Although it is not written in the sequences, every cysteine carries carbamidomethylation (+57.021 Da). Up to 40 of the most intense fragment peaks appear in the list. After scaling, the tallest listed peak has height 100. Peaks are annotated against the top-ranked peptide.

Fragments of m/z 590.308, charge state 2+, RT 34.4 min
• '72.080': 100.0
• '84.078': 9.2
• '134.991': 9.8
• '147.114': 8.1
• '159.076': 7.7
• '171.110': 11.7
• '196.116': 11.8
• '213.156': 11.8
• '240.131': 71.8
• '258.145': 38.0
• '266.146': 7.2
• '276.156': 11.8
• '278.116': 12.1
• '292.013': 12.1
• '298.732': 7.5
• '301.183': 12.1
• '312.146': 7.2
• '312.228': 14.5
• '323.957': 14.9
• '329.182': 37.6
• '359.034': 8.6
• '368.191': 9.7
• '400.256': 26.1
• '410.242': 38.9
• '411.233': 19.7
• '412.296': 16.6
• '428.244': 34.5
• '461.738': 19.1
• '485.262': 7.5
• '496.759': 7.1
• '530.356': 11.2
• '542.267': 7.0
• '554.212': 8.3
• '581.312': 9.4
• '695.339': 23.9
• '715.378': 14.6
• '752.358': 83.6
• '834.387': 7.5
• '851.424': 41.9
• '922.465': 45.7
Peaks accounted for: 147.11 (y_1 +K) | 276.16 (y_2 +E) | 695.34 (y_6) | 752.36 (y_7 +G) | 851.42 (y_8 +V) | 922.47 (y_9 +A) | 461.74 (y_9^2+) | 159.08 (b_2 +GT) | 258.15 (b_3 +V) | 329.18 (b_4 +A) | 428.24 (b_5 +V) | 834.39 (y_8-NH3) | 240.13 (b_3-H2O) | 410.24 (b_5-H2O) | 400.26 (a_5) | 72.08 (V immonium)
Call: GTVAVGFSANEK
Match confidence: very high
Formula: C51H82N14O18; Matched intensity: 70%; Backbone bonds with an ion: 7 of 11; Protein match: monodehydroascorbate reductase (NADH) (L484_013778, W9QI51); Observed mass: 1178.601 Da; Residues the ladder does not order: G1-T2, F7-N10

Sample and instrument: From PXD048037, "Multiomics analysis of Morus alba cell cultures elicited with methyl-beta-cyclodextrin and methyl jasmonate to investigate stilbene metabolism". Material from Morus alba was analysed. Sample conditions: material: suspension culture cells; extract: total protein, phenol extraction, tryptic digest; time: 48 h. The protease used was trypsin. MS2 spectra: CID, acquired on 6550 iFunnel Q-TOF LC/MS.